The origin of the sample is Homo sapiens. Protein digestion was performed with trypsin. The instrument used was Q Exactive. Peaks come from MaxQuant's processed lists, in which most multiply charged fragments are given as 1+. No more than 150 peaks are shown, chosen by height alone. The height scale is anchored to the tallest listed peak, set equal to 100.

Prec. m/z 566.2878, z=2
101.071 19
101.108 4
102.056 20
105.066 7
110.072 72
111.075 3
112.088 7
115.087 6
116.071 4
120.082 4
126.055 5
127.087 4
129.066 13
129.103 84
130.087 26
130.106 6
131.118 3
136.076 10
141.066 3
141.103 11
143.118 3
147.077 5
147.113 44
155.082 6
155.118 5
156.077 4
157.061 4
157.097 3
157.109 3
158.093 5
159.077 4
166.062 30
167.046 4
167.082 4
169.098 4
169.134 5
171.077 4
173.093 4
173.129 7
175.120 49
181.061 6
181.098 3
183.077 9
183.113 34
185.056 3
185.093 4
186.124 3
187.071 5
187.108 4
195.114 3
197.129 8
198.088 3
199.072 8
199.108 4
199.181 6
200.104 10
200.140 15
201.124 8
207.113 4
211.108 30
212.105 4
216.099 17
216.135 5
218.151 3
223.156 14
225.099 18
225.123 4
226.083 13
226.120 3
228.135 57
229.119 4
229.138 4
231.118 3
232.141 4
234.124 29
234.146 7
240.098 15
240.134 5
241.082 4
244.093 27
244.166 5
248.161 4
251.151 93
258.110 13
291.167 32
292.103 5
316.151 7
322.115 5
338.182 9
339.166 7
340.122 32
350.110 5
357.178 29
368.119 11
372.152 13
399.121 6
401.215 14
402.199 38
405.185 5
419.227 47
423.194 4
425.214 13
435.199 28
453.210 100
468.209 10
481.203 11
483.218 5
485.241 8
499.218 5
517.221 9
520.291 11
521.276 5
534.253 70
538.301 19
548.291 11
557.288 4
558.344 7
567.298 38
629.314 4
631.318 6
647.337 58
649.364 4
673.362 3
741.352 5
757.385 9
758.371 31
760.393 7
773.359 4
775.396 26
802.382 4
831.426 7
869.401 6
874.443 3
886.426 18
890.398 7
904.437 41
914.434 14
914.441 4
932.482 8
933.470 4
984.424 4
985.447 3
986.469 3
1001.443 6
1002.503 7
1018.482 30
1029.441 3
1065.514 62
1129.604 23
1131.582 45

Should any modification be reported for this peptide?
The answer is no.

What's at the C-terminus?
The residue is lysine (K).

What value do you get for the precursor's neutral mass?
The value is 1130.561 Da, the product of (m/z − 1.00728) and 2.

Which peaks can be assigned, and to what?
147.113 -> y(1) +K, 234.146 -> y(2) +S, 291.167 -> y(3) +G, 419.227 -> y(4) +Q, 534.253 -> y(5) +D, 647.337 -> y(6) +I, 775.396 -> y(7) +Q, 904.437 -> y(8) +E, 1018.482 -> y(9) +N, 228.135 -> b(2) +IN, 357.178 -> b(3) +E, 485.241 -> b(4) +Q, 129.103 -> y(1)-H2O, 130.087 -> y(1)-NH3, 216.135 -> y(2)-H2O, 401.215 -> y(4)-H2O, 402.199 -> y(4)-NH3, 757.385 -> y(7)-H2O, 758.371 -> y(7)-NH3, 886.426 -> y(8)-H2O, 211.108 -> b(2)-NH3, 339.166 -> b(3)-H2O, 468.209 -> b(4)-NH3, 200.140 -> a(2), 557.288 -> parent-H2O++, 372.152 -> internal NEQ, 101.071 -> Imm-Q, 101.108 -> Imm-K, 102.056 -> Imm-E, 130.106 -> y(1)-H2O isotope, 229.138 -> b(2) isotope

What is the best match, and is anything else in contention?
INEQIDQGSK
Certainty: firm
Lower-ranked matches: none in contention

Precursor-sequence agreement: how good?
The mass error is +3.8 ppm, as the calculated m/z is 566.2857.

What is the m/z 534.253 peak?
Identity of m/z 534.253: y(5) - the last 5 residues (DQGSK), charge 1+.

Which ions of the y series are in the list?
y1, y2, y3, y4, y5, y6, y7, y8 and y9.